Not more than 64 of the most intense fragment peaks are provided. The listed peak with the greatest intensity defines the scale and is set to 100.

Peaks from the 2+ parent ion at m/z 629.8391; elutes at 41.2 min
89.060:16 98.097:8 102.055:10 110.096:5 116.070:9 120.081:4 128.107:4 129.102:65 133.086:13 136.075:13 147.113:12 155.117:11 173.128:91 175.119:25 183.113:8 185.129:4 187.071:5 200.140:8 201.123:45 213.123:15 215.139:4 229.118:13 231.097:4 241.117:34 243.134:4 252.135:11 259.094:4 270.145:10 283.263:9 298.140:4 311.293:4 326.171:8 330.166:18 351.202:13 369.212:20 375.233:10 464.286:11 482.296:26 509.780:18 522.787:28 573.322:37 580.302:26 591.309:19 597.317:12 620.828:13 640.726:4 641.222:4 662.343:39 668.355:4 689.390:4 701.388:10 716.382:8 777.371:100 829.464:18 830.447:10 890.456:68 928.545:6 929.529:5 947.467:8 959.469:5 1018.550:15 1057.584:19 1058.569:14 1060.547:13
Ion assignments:
ion	m/z
y1 +R	175.119
y3 +SL	375.233
y5 +SE	591.309
y6 +A	662.343
y7 +D	777.371
y8 +L	890.456
y9 +K	1018.550
y9^2+	509.780
b2 +[Delta:H(2)C(2)]-VD	241.117
b3 +K	369.212
b4 +L	482.296
b5 +D	597.317
b6 +A	668.355
b3-H2O	351.202
b4-H2O	464.286
b5-NH3	580.302
b6-NH3^2+	326.171
a1	98.097
a2	213.123
precursor-H2O^2+	620.828
int. SL-CO	173.128
int. SL-H2O	183.113
int. DA	187.071
int. SL	201.123
int. LD	229.118
int. ESL	330.166
Imm-E	102.055
Rank 1: [Delta:H(2)C(2)]-VDKLDASESLR
Match confidence: 35%
Could also be: none close

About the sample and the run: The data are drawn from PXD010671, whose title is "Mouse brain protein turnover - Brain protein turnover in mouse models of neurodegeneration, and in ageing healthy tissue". Sample organism: Mus musculus. Mice fed 13C6-lysine diet for 6-8 days; tissue fractionated, proteins detergent-extracted, SDS-PAGE, 16 gel slices in-gel trypsin digested; nanoLC C18 120 min gradient, Q Exactive Plus DDA HCD; SILAM turnover and label-free quantification in MaxQuant. Sample details: medium: heavy lysine (13C6-lysine) diet. Digestion: trypsin. Dissociation method: HCD.